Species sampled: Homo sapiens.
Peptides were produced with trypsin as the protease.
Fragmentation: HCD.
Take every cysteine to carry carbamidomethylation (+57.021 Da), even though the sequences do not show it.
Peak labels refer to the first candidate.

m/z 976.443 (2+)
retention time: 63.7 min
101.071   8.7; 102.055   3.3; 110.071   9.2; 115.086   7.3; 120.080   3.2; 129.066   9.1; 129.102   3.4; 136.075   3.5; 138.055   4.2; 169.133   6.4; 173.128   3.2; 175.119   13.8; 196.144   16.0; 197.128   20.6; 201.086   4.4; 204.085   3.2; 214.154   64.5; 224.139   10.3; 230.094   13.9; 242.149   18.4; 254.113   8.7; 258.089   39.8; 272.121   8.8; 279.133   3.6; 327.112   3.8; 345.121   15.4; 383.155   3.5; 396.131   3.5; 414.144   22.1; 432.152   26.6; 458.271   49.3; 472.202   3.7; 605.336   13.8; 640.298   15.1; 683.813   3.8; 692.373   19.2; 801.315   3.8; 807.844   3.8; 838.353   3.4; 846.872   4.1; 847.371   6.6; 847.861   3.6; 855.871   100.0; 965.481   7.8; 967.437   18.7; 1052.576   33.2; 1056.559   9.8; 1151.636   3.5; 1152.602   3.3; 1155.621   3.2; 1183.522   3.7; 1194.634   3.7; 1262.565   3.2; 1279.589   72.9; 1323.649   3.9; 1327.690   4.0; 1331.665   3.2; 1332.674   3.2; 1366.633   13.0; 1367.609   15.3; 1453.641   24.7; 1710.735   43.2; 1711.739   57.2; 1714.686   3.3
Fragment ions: 175.119 [y1]; 458.271 [y4]; 605.336 [y5]; 692.373 [y6]; 965.481 [y8]; 1279.589 [y11]; 640.298 [y11++]; 1366.633 [y12]; 683.813 [y12++]; 1453.641 [y13]; 1710.735 [y15]; 855.871 [y15++]; 242.149 [b2]; 1262.565 [y11-NH3]; 846.872 [y15-H2O++]; 224.139 [b2-H2O]; 101.071 [a1]; 214.154 [a2]; 967.437 [precursor-H2O++]; 230.094 [int PC-CO]; 254.113 [int SSP-H2O]; 258.089 [int PC]; 272.121 [int SSP]; 327.112 [int PCS-H2O]; 345.121 [int PCS]; 432.152 [int PCSS]; 120.080 [F immonium]; 847.371 [y15-H2O++ 13C]; 1711.739 [y15 13C]
Top candidate: QIPCSSPGCCLSFPSVR
ID confidence: confident
Calculated monoisotopic mass: 1950.8750 Da | Matched intensity: 74% | Backbone bonds with an ion: 9 of 16 | Protein: Zinc finger protein 414 (ZNF414, Q96IQ9) | Residues: 108-124